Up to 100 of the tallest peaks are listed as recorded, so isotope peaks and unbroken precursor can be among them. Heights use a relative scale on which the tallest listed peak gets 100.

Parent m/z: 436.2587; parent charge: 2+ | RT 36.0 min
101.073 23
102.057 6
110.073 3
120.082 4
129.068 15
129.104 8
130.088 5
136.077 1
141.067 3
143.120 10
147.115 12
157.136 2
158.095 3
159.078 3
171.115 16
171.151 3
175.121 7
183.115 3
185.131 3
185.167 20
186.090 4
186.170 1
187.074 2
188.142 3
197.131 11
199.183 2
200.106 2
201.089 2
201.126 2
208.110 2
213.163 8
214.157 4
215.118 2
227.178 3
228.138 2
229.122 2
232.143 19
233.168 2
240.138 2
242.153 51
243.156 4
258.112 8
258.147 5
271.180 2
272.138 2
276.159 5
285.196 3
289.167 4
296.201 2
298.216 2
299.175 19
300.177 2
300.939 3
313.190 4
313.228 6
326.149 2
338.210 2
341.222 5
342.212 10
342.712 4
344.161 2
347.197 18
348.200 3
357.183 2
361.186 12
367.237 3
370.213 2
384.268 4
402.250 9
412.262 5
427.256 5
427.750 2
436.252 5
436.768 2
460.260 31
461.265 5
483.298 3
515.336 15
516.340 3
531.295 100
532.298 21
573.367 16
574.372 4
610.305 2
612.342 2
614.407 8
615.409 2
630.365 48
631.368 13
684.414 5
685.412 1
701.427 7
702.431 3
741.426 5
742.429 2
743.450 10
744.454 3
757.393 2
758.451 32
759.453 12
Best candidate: GALVAVEGR
Confidence: secure
Calculated mass: 870.4923 Da
Precursor mass error: +12.1 ppm
Share of listed intensity explained: 57%
Bond coverage: 7 of 8
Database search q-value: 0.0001
Explained peaks:
531.30,y5+
242.15,b3+
630.37,y6+
460.26,y4+
101.07,a2+
532.30,y5+ M+1
185.17,internal-LV-CO
232.14,y2+
129.07,b2+
631.37,y6+ M+1
361.19,y3+
743.45,y7+
213.16,internal-LV
175.12,y1+
102.06,imm E
313.23,a4+
341.22,b4+
461.27,y4+ M+1
427.26,precursor-H2O++
412.26,b5+
214.16,a3+
384.27,a5+
243.16,b3+ M+1
158.10,y1-NH3+
159.08,internal-EG-CO
185.13,internal-AL
744.45,y7+ M+1
201.13,internal-VE-CO
344.16,y3-NH3+
229.12,internal-VE
157.14,internal-AL-CO
427.75,precursor-NH3++
215.12,y2-NH3+
357.18,internal-AVEG
187.07,internal-EG
186.17,internal-LV-CO M+1
Another precursor seems to contribute: LGQIIAEK (2+), giving y1+ 147.12, b2+ 171.12, y2+ 276.16, b3+ 299.18, y3+ 347.20, y5+ 573.37, y6+ 701.43, y7+ 758.45

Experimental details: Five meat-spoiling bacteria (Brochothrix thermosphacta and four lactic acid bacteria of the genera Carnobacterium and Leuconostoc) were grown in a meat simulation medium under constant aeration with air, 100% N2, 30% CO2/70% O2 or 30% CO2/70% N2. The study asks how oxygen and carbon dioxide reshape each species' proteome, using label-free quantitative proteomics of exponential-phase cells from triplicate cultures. Sample conditions: material: bacterial cells; medium: meat simulation medium; time: exponential growth phase. Protease for the digest: trypsin. MS instrument: Q Exactive HF-X | fragmentation: HCD.